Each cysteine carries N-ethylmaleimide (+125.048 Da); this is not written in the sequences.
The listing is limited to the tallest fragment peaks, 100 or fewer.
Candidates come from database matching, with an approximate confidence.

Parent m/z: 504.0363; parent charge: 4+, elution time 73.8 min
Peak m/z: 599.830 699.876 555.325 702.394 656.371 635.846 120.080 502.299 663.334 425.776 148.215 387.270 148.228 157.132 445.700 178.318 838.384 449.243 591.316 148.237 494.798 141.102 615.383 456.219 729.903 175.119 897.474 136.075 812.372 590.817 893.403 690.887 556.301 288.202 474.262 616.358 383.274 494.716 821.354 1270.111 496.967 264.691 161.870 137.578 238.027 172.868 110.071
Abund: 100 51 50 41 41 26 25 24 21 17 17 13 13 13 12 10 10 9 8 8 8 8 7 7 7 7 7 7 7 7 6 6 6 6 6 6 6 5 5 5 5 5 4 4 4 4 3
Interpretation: RLLGDFISRPDQLDVLR (prob. 99%)
PTMs: none; Elemental formula: C89H149N27O26; Calculated mass: 2012.1167 Da; Observed mass: 2012.116 Da; Residues whose order the peaks leave open: R1-L3, G4-D5, S8-D11
Marked peaks:
* 175.119 = y1+
* 288.202 = y2+
* 387.270 = y3+
* 502.299 = y4+
* 615.383 = y5+
* 599.830 = y10++
* 656.371 = y11++
* 729.903 = y12++
* 383.274 = b3+
* 555.325 = b5+
* 702.394 = b6+
* 635.846 = b11++
* 699.876 = b12++
* 591.316 = y10-NH3++
* 456.219 = internal SRPD
* 120.080 = imm F

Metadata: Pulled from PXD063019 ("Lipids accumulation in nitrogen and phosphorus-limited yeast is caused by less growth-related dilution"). Species listed for the study: Yarrowia lipolytica and Rhodotorula toruloides. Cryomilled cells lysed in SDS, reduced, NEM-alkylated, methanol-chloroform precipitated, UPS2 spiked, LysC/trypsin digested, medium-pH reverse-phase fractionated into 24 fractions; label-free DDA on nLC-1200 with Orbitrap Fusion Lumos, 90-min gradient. Conditions of this sample: strain: IFO0880; material: cells; method: label-free data-dependent acquisition, Orbitrap Fusion Lumos. Peptides were produced with trypsin as the protease. Peptide fragmentation: HCD.